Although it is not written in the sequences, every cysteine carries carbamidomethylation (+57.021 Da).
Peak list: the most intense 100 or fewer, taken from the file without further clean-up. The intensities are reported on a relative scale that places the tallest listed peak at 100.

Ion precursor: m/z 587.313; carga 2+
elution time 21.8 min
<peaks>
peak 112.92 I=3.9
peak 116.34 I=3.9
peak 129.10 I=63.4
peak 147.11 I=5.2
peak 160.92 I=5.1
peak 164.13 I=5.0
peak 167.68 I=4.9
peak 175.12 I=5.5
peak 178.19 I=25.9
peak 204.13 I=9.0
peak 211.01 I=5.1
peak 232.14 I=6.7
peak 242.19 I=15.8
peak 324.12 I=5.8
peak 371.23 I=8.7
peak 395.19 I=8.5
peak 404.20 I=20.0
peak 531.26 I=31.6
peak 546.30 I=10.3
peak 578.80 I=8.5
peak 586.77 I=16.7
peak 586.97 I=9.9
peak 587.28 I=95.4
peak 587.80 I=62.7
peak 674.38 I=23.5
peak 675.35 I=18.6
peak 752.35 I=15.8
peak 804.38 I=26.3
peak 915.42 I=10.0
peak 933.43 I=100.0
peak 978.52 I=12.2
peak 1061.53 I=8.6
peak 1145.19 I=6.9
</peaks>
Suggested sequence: KLQEENKER (near certain)
Cleavages seen: 5 of 8
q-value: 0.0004
Residues whose order the peaks leave open: K1-L2, N6-E8
Peak annotations: {"175.12": "y1", "242.19": "b2", "546.30": "y4", "578.80": "precursor-NH3^2+", "675.35": "y5", "804.38": "y6", "915.42": "y7-NH3"}

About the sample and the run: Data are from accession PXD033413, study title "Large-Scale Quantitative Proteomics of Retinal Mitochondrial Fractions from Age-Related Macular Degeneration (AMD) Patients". The sample originates from Homo sapiens. Conditions of this sample: material: retinal pigment epithelium, organelle-enriched fraction; clinical group: early AMD (Minnesota Grading System stage 2). Proteins were digested with trypsin. Measured on Orbitrap Fusion Lumos.